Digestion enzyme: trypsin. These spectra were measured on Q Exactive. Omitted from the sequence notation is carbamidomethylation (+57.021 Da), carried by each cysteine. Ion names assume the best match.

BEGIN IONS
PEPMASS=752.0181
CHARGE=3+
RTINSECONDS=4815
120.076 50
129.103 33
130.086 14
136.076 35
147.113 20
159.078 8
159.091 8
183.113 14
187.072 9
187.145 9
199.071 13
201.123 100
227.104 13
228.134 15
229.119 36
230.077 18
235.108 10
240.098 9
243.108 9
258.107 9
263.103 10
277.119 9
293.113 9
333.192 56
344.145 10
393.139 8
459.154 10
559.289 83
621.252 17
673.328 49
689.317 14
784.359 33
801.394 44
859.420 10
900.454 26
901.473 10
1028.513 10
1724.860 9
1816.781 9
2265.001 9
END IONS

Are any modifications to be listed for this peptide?
Modifications to report: none.

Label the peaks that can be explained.
129.103: y1-H2O
130.086: y1-NH3
136.076: imm Y
147.113: y1
159.091: imm W
201.123: a2
227.104: int(PE)
228.134: int(QV)
229.119: b2
230.077: int(DN)
235.108: int(DF-CO)
240.098: int(EQ-H2O)
243.108: int(QN)
258.107: int(EQ)
263.103: int(DF)
277.119: int(FE)
333.192: y2
344.145: b3
393.139: int(DNY)
559.289: y4
621.252: b5
673.328: y5
784.359: y6-NH3
801.394: y6
900.454: y7
1028.513: y8

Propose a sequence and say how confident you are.
* DIDNYTLDFEQVQNPEWK	0.99

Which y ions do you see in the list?
y1, y2, y4, y5, y6, y7 and y8.

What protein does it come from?
Phospholipid scramblase (PLSCR, Q8IJH8), residues 240 to 257.